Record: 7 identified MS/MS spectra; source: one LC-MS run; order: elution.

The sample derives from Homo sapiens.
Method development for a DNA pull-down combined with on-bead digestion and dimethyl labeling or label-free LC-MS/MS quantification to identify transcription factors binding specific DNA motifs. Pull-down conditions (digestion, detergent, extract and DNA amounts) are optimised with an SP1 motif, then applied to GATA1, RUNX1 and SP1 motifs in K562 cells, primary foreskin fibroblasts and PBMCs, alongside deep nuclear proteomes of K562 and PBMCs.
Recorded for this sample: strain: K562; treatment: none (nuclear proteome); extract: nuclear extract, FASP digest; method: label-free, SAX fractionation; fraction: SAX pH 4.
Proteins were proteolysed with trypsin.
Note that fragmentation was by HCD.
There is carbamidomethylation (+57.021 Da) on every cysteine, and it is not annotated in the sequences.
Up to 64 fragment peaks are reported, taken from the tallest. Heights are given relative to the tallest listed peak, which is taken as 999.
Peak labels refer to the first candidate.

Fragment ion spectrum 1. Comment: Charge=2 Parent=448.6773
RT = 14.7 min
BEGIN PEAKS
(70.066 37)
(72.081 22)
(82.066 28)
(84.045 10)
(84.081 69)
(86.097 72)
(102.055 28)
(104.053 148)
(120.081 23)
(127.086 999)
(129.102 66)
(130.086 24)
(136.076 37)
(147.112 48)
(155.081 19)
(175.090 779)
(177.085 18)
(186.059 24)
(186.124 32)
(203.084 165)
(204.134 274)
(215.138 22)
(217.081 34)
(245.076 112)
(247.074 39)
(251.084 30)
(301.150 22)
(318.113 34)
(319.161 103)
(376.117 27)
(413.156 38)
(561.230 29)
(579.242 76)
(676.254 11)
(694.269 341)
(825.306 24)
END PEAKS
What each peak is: 84.045 (immonium E-18); 84.081 (immonium K-17); 102.055 (immonium E); 104.053 (immonium M); 129.102 (y1-18); 130.086 (y1-17); 147.112 (y1); 175.090 (a2); 186.124 (y2-18); 203.084 (b2); 204.134 (y2); 217.081 (internal DE-28); 245.076 (internal DE); 247.074 (internal MD); 301.150 (y3-18); 318.113 (b3); 319.161 (y3); 376.117 (internal MDE); 413.156 (y7(2+)); 561.230 (y5-18); 579.242 (y5); 676.254 (y6-18); 694.269 (y6); 825.306 (y7)
Proposed sequence: AMDEMN[Deamidated]GK - near certain, 99%
Bond coverage: 6 of 7 | Protein: Heterogeneous nuclear ribonucleoprotein R (HNRNPR, O43390) | Observed mass: 895.340 Da

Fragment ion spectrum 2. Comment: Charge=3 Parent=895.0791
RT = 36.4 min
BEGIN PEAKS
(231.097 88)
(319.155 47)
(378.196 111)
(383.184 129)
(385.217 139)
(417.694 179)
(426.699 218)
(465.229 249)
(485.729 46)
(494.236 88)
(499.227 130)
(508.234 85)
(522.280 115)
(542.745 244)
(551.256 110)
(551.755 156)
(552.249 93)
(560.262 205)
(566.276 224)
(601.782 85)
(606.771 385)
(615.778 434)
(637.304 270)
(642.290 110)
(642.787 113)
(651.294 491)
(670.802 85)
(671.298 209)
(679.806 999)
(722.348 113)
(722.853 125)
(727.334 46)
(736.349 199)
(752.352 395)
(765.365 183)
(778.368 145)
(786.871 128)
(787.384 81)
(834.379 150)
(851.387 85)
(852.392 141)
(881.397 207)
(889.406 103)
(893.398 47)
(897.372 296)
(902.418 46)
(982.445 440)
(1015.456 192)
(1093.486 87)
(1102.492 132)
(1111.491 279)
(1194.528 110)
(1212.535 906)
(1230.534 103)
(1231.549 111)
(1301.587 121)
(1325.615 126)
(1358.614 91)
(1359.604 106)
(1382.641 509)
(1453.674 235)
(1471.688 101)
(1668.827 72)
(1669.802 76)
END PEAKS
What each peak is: 231.097 (internal TE); 319.155 (b5(2+)); 378.196 (y4); 383.184 (b6(2+)); 385.217 (b3); 417.694 (b7-18(2+)); 426.699 (b7(2+)); 465.229 (y5); 499.227 (b8-18(2+)); 508.234 (b8(2+)); 522.280 (b4); 542.745 (b9-18(2+)); 551.755 (b9(2+)); 566.276 (y6); 606.771 (y11(2+)); 615.778 (b10(2+)); 637.304 (b5); 642.290 (b11-18(2+)); 642.787 (b11-17(2+)); 651.294 (b11(2+)); 670.802 (b12-18(2+)); 671.298 (b12-17(2+)); 679.806 (b12(2+)); 727.334 (y14(2+)); 736.349 (b13(2+)); 752.352 (y7); 765.365 (b6); 778.368 (b14-17(2+)); 786.871 (b14(2+)); 834.379 (b7-18); 851.387 (b15(2+)); 852.392 (b7); 881.397 (y8); 889.406 (parent-17(3+)); 893.398 (b16-17(2+)); 982.445 (y9); 1015.456 (b8); 1093.486 (y10-18); 1102.492 (b9); 1111.491 (y10); 1194.528 (y11-18); 1212.535 (y11); 1230.534 (b10); 1301.587 (b11); 1325.615 (y12); 1358.614 (b12); 1382.641 (y13); 1453.674 (y14); 1471.688 (b13)
Proposed sequence: RVEHN[Deamidated]QSYSQAGITETEWTSGSSK - near certain, 98%
Bond coverage: 18 of 23 | Protein: Lamina-associated polypeptide 2, isoforms beta/gamma (TMPO, P42167) | Observed mass: 2682.215 Da

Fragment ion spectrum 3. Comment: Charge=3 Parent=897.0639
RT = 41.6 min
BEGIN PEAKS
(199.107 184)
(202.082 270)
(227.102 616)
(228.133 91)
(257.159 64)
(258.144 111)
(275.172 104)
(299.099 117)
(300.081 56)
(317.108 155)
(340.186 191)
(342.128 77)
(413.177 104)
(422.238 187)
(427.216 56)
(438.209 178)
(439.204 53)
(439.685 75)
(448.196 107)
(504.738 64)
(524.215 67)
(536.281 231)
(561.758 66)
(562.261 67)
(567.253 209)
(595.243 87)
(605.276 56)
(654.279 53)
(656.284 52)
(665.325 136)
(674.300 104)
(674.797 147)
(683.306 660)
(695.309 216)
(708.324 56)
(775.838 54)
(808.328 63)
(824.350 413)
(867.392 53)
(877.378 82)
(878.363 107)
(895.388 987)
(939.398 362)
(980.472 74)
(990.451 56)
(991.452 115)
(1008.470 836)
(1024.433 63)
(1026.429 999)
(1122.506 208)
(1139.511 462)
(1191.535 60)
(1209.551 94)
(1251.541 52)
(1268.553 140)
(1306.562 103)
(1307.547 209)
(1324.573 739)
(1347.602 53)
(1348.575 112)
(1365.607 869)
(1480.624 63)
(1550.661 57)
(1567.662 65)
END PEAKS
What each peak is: 199.107 (internal PE-28); 202.082 (b2); 227.102 (internal PE); 228.133 (internal IN); 257.159 (y2-18); 258.144 (y2-17); 275.172 (y2); 299.099 (internal NSD-18); 317.108 (internal NSD); 340.186 (internal PEL); 342.128 (internal DPE); 413.177 (y6(2+)); 422.238 (y3); 427.216 (internal PELS); 438.209 (b4); 439.685 (b8-17(2+)); 448.196 (b8(2+)); 504.738 (b9(2+)); 536.281 (y4); 561.758 (b10(2+)); 562.261 (b10(2+) isotope); 567.253 (b5); 605.276 (b11(2+)); 654.279 (b12-17(2+)); 665.325 (y5); 674.300 (y11-18(2+)); 674.797 (y11-17(2+)); 683.306 (y11(2+)); 695.309 (b6); 775.838 (b14(2+)); 808.328 (y6-17); 824.350 (b7); 867.392 (a8); 877.378 (b8-18); 878.363 (b8-17); 895.388 (b8); 939.398 (y7); 980.472 (a9); 991.452 (b9-17); 1008.470 (b9); 1026.429 (y8); 1122.506 (b10); 1139.511 (y9); 1191.535 (b11-18); 1209.551 (b11); 1268.553 (y10); 1306.562 (b12-18); 1307.547 (b12-17); 1324.573 (b12); 1347.602 (y11-18); 1348.575 (y11-17); 1365.607 (y11); 1480.624 (y12); 1550.661 (b14); 1567.662 (y13)
Proposed sequence: NSVHEQEAINSDPELSNCENFQK - near certain, 99%
Bond coverage: 19 of 22 | Protein: Spindle and kinetochore-associated protein 3 (SKA3, Q8IX90) | Observed mass: 2688.170 Da

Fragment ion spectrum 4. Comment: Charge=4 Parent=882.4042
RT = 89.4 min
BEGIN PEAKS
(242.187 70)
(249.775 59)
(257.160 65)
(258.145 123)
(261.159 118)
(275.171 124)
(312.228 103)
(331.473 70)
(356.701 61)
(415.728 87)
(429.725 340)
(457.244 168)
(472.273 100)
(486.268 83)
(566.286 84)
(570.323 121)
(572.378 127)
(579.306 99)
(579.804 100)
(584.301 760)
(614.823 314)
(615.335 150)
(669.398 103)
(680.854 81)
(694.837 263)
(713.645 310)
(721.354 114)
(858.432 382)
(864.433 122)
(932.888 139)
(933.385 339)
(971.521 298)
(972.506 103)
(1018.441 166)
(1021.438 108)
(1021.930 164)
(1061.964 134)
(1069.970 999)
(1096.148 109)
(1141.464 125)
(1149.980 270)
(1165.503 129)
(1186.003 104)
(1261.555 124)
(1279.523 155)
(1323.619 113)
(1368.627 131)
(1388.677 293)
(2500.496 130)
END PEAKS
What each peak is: 242.187 (b2); 257.160 (y2-18); 258.145 (y2-17); 261.159 (internal IF); 275.171 (y2); 429.725 (b8(2+)); 486.268 (b9(2+)); 566.286 (y5-18); 579.306 (b10(2+)); 579.804 (b10(2+) isotope); 584.301 (y5); 614.823 (b11(2+)); 694.837 (b12(2+)); 713.645 (y18(3+)); 721.354 (y6); 858.432 (b8); 971.521 (b9); 1018.441 (y8); 1021.438 (y17(2+)); 1069.970 (y18(2+)); 1141.464 (y19-17(2+)); 1149.980 (y19(2+)); 1165.503 (y9); 1261.555 (y10-17); 1323.619 (b23(2+)); 1388.677 (b12)
Proposed sequence: KLGYTTGHIWACPPSEGDDYIFHCHPPDQK - very likely, 90%
Bond coverage: 13 of 29 | Protein: Histone acetyltransferase p300 (EP300, Q09472) | Observed mass: 3525.588 Da

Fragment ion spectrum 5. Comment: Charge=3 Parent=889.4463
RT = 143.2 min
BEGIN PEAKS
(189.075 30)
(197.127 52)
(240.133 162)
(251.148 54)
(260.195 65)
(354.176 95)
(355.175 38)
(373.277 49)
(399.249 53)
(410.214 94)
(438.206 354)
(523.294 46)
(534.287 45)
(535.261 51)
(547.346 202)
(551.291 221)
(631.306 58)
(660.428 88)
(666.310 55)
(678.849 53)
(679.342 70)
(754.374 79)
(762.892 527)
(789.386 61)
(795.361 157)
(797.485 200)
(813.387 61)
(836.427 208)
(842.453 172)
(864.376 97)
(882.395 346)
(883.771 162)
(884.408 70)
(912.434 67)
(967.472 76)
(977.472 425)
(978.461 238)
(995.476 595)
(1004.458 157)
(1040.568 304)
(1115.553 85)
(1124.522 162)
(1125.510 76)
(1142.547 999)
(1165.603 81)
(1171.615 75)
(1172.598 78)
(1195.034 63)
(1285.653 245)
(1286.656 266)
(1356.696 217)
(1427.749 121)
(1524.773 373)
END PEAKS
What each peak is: 240.133 (internal PAA); 251.148 (internal HI); 260.195 (y2); 354.176 (internal PAAN); 373.277 (y3); 399.249 (y7(2+)); 410.214 (a5); 438.206 (b5); 523.294 (a6); 547.346 (y5); 551.291 (b6); 660.428 (y6); 666.310 (b7); 678.849 (y12(2+)); 754.374 (y14-17(2+)); 762.892 (y14(2+)); 795.361 (b8); 797.485 (y7); 836.427 (y15(2+)); 864.376 (b9-18); 882.395 (b9); 883.771 (parent-17(3+)); 977.472 (b10-18); 995.476 (b10); 1040.568 (y9); 1124.522 (b11-18); 1142.547 (b11); 1171.615 (y10); 1285.653 (y11); 1286.656 (y11 isotope); 1356.696 (y12); 1427.749 (y13); 1524.773 (y14)
Proposed sequence: TAGAHIDESLFPAANMNEHLSSLIK - near certain, 99%
Bond coverage: 17 of 24 | Protein: Microcephalin (MCPH1, Q8NEM0) | Observed mass: 2665.317 Da

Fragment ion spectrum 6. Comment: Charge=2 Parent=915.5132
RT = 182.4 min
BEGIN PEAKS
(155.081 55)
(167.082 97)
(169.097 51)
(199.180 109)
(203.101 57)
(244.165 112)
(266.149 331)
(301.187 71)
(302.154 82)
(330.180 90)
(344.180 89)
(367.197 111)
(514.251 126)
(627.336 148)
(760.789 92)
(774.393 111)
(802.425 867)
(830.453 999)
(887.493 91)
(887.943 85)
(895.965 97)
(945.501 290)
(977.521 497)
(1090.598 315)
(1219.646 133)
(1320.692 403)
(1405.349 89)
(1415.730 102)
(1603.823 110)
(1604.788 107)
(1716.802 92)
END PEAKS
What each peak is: 155.081 (internal PG); 199.180 (a2); 301.187 (y3); 344.180 (internal TEL); 514.251 (internal PSVTE); 627.336 (internal PSVTEL); 802.425 (y14(2+)); 830.453 (y7); 977.521 (y8); 1090.598 (y9); 1219.646 (y10); 1320.692 (y11); 1603.823 (y14)
Proposed sequence: LLPSVTELFPEFRPGK - very likely, 90%
Bond coverage: 7 of 15 | Observed mass: 1829.012 Da

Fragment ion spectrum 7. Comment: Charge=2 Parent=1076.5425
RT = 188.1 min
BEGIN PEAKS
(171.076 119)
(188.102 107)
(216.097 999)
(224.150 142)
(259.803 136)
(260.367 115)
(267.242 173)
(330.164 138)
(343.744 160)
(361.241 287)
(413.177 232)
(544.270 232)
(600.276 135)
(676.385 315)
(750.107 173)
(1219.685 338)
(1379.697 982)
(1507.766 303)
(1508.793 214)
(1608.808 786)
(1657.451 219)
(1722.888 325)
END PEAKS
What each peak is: 188.102 (a2); 216.097 (b2); 330.164 (internal SLE); 361.241 (y3); 413.177 (b4-18); 544.270 (b5); 676.385 (y6); 1219.685 (y11); 1379.697 (y12); 1507.766 (y13); 1608.808 (y14)
Proposed sequence: NTSQLTQCSLETLSEVLTK - very likely, 90%
Bond coverage: 7 of 18 | Protein: Little elongation complex subunit 1 (ICE1, Q9Y2F5) | Observed mass: 2151.070 Da